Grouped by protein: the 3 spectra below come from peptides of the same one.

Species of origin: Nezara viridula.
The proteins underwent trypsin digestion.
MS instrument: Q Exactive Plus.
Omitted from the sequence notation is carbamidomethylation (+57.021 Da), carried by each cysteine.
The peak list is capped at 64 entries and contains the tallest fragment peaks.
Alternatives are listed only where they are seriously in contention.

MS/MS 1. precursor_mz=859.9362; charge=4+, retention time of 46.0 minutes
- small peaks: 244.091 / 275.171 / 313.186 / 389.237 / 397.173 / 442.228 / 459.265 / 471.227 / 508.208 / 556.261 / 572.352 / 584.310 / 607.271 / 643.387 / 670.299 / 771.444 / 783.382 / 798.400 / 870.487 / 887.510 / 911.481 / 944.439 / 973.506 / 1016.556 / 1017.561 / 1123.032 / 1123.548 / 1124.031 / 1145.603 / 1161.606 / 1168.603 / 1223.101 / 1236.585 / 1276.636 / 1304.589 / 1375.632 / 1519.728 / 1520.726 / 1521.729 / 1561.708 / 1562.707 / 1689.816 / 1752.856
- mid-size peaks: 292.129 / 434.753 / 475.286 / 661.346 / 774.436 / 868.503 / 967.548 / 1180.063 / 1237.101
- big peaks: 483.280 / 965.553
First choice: SEYQVLCSSHIAWKPTELDNIPPQAIQVGR [0.99]
Annotation:
| m/z | ion |
|---|---|
| 483.280 | y9 2+ |
| 965.553 | y9 |
| 868.503 | y8 |
| 434.753 | y8 2+ |
| 1180.063 | b20 2+ |
| 292.129 | internal-YQ |
| 643.387 | y6 |
| 771.444 | y7 |
| 1562.707 | b13 M+1 |
| 1561.708 | b13 |
| 1236.585 | b21 2+ |
| 556.261 | internal-PTELD |
| 1689.816 | b14 |
| 313.186 | internal-QAI |
| 459.265 | y4 |
| 1304.589 | b11 |
| 1375.632 | b12 |
| 1123.032 | b19 2+ |
| 508.208 | b4 |
| 670.299 | internal-PTELDN |
| 572.352 | y5 |
| 607.271 | b5 |

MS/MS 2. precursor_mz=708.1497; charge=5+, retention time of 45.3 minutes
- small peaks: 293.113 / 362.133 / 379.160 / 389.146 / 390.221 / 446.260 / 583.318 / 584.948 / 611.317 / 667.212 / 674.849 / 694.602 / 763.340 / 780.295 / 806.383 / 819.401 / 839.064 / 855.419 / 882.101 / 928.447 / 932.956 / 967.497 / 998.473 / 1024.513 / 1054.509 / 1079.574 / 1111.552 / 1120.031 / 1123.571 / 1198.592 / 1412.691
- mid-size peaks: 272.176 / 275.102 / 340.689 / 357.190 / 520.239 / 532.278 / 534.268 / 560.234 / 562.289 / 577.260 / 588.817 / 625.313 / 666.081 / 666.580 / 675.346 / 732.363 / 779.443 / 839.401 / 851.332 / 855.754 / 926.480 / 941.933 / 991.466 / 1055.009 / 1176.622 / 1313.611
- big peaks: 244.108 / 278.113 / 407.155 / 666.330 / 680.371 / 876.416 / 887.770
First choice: (ac)-SYNLGWIPPSHIIGSHHWVDSSGGMVPHEAVK [0.99]
Annotation:
| m/z | ion |
|---|---|
| 680.371 | y6 |
| 887.770 | y25 3+ |
| 244.108 | internal-GW |
| 278.113 | internal-YN |
| 407.155 | b3 |
| 876.416 | b7 |
| 340.689 | y6 2+ |
| 275.102 | b2-H2O |
| 520.239 | b4 |
| 577.260 | b5 |
| 855.754 | y24 3+ M+1 |
| 779.443 | y7 |
| 357.190 | internal-LGW |
| 560.234 | b5-NH3 |
| 1055.009 | b18-NH3 2+ M+1 |
| 534.268 | internal-PHEAV |
| 1313.611 | y13 |
| 855.419 | y24 3+ |
| 293.113 | b2 |
| 389.146 | b3-H2O |
| 583.318 | y5 |
| 1054.509 | b18-NH3 2+ |
| 763.340 | b6 |
| 1412.691 | y14 |
| 446.260 | y4 |
| 1024.513 | y10 |
| 390.221 | y7 2+ |
| 1198.592 | y12 |
| 967.497 | y9 |
| 1111.552 | y11 |
| 379.160 | a3 |

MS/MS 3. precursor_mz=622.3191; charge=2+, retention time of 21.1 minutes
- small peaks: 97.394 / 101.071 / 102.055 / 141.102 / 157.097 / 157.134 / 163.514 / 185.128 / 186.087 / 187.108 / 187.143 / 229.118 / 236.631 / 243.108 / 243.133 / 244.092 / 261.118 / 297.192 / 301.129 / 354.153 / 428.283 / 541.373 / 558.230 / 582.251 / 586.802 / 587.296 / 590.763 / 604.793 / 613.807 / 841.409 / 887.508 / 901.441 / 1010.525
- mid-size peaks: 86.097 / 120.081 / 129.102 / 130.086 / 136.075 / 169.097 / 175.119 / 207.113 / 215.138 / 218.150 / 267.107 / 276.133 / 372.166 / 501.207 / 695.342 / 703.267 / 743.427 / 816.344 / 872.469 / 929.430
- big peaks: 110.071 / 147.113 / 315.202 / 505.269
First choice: AYHESDLLPAK [0.99]
Annotation:
| m/z | ion |
|---|---|
| 315.202 | y3 |
| 505.269 | y9 2+ |
| 147.113 | y1 |
| 110.071 | imm. H |
| 86.097 | imm. L/I |
| 872.469 | y8 |
| 129.102 | y1-H2O |
| 372.166 | b3 |
| 929.430 | b8 |
| 816.344 | b7 |
| 130.086 | y1-NH3 |
| 743.427 | y7 |
| 207.113 | a2 |
| 136.075 | imm. Y |
| 703.267 | b6 |
| 501.207 | b4 |
| 267.107 | internal-HE |
| 169.097 | internal-PA |
| 218.150 | y2 |
| 586.802 | y10 2+ |
| 297.192 | y3-H2O |
| 102.055 | imm. E |
| 428.283 | y4 |
| 541.373 | y5 |
| 354.153 | b3-H2O |
| 141.102 | internal-PA-CO |
| 613.807 | precursor-NH3 2+ |
| 901.441 | a8 |
| 301.129 | internal-YH |
| 229.118 | internal-DL |

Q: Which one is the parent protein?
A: Uncharacterized protein (NEZAVI_LOCUS11863, A0A9P0HK59).

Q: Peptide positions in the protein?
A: SYNLGWIPPSHIIGSHHWVDSSGGMVPHEAVK (2-33), AYHESDLLPAK (48-58), SEYQVLCSSHIAWKPTELDNIPPQAIQVGR (78-107).

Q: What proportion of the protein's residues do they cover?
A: 73 of 157 amino acid residues (46%).